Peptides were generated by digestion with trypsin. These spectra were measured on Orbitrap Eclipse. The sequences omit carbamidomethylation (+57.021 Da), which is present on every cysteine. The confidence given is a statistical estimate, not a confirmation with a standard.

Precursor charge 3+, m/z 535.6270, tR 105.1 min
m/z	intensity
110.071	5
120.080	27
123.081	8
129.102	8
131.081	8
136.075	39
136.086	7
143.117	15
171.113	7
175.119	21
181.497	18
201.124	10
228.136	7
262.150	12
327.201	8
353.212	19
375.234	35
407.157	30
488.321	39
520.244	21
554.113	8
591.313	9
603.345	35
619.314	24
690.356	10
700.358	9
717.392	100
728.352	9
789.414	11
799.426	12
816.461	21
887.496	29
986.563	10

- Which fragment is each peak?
  * 136.08 = Imm-Y
* 143.12 = int(VA-CO)
* 171.11 = int(VA)
* 175.12 = y1+
* 201.12 = int(LS)
* 228.14 = int(NI)
* 262.15 = y2+
* 327.20 = int(NIV)
* 375.23 = y3+
* 407.16 = b3+
* 488.32 = y4+
* 520.24 = b4+
* 591.31 = a5+
* 603.35 = y5+
* 619.31 = b5+
* 700.36 = b6-H2O+
* 717.39 = y6+
* 789.41 = b7+
* 799.43 = y7-NH3+
* 816.46 = y7+
* 887.50 = y8+
* 986.56 = y9+

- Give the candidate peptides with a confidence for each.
  1. YENIVVAVNDILSR, probability 99%

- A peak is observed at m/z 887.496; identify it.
  mz=887.496; ion=y8+; description=the last 8 residues (AVNDILSR), charge 1+

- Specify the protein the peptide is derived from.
  PsbQ-like protein 3, chloroplastic (KIW84_054141, A0A9D5AHS7, Pisum sativum), residues 163 to 176.